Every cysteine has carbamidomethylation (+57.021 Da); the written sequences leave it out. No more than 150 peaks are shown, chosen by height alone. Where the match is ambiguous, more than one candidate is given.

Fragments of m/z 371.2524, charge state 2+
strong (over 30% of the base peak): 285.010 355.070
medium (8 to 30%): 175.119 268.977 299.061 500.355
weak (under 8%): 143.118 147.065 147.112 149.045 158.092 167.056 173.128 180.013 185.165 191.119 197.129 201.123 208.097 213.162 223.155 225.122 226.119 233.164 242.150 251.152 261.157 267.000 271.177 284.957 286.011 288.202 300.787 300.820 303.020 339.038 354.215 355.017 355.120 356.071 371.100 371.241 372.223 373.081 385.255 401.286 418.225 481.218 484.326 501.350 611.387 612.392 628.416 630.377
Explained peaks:
y1 175.119
y2 288.202
y3 401.286
y4 500.355
y6 628.416
b3 242.150
y1-17 158.092
y2-17 271.177
y6-17 611.387
a2 143.118
y6-17+i 612.392
Ranked matches:
1. LGAVLLR [95%]
Elemental formula: C34H64N10O8
Monoisotopic mass: 740.4909 Da
Intensity explained: 15%
Cleavages seen: 5 of 6
Protein: Polycystin-1 (Pkd1, F1MAD3)
Residues: 4090-4096

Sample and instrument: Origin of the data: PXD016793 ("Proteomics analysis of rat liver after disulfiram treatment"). The sample derives from Rattus norvegicus. The study asks how long-term dietary disulfiram changes the liver proteome in relation to its anti-obesity effects. Male Sprague-Dawley rats were fed standard diet alone or supplemented with a low or high dose of disulfiram for 12 weeks (8 per group). Livers were analysed by label-free proteomics. Peptides were produced with trypsin as the protease. The instrument in this experiment was Q Exactive; ions were fragmented by HCD.